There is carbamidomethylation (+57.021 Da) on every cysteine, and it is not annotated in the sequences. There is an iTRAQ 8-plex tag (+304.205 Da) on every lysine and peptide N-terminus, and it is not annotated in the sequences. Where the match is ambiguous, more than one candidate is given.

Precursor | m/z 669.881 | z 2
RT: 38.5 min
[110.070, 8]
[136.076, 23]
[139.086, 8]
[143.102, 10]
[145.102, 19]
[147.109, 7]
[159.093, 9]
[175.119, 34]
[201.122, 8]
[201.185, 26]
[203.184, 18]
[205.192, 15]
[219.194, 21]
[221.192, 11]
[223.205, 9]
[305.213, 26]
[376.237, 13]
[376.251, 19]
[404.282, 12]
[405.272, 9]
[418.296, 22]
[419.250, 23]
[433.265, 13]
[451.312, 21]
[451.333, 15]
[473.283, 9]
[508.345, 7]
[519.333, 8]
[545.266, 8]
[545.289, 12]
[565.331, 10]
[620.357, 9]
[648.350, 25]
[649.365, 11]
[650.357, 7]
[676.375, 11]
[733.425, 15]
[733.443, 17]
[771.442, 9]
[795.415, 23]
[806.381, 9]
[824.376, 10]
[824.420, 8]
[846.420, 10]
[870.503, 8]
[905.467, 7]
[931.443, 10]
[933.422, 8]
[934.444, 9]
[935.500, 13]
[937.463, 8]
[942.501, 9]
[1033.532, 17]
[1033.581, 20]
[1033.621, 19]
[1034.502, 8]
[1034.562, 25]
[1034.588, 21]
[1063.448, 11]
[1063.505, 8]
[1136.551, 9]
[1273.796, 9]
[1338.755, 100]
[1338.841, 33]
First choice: VSDLGQFIR, probability 90%
PTMs: only the fixed ones; Elemental formula: C53[13C]7H99N16[15N]O17; Calculated mass: 1337.7610 Da; Intensity explained: 16%; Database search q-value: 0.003; From protein: RGS domain-containing protein (AKAP10, A0ABI7XP65); Location: 591-599; Species: Felis catus; Order not fixed by the main ion series: S2-D3, G5-I8
Peaks accounted for: 175.119 (y_1), 305.213 (whole tag), 1034.562 (b_7-NH3), 1033.581 (b_7-H2O), 733.443 (y_6), 935.500 (y_8), 404.282 (b_1), 620.357 (y_5)

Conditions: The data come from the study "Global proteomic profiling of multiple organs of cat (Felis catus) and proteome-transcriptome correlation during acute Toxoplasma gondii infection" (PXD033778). The sample material stems from Felis catus. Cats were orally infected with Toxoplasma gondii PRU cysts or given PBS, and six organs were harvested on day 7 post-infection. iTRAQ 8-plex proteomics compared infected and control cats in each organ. Proteins were digested with trypsin. The measurements were made on TripleTOF 5600.